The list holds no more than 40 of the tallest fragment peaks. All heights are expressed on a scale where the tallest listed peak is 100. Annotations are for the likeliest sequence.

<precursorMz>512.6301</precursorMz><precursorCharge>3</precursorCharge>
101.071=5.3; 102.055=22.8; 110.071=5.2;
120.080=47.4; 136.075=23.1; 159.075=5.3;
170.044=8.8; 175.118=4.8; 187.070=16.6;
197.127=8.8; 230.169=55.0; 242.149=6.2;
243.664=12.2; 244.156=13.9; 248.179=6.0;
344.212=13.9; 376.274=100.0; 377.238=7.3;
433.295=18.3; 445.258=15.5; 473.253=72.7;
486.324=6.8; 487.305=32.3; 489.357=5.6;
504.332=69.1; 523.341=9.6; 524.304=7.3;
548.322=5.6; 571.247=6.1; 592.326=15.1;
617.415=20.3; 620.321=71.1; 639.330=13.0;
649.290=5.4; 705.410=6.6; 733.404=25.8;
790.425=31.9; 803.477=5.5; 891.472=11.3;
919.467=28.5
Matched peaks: 376.274 y1, 473.253 b2, 620.321 b3, 504.332 y2, 230.169 tag ion, 120.080 Imm-F, 487.305 y2-17, 790.425 b5, 919.467 b6, 733.404 b4, 102.055 Imm-E, 617.415 y3, 187.070 GE internal, 445.258 a2, 592.326 a3, 344.212 b1, 244.156 y2-17(2+), 891.472 a6, 486.324 y2-18, 705.410 a4, 242.149 LQ internal, 803.477 y5, 101.071 Imm-Q, 159.075 GE-28 internal
First choice: (tmt)-NEFLGELQK(tmt)
Confidence in the match: confident
Mods: a TMT 6/10/11-plex tag on the N-terminus and a TMT 6/10/11-plex tag on K9
Molecular formula: C64[13C]8H116N14[15N]2O20
Calculated monoisotopic mass: 1534.8761 Da
Precursor error: -5.0 ppm
Share of listed intensity explained: 83%
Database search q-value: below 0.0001
Residues whose order the peaks leave open: none

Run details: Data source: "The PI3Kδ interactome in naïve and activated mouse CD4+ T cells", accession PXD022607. The biological material was derived from Mus musculus. Sample conditions: material: CD4+ T cell blasts; extract: streptavidin affinity purification; mixed: p110δ-AviTag vs control pull-down, unstimulated vs TCR-stimulated. The proteins were cleaved with trypsin. MS2 spectra: HCD, acquired on Q Exactive Plus.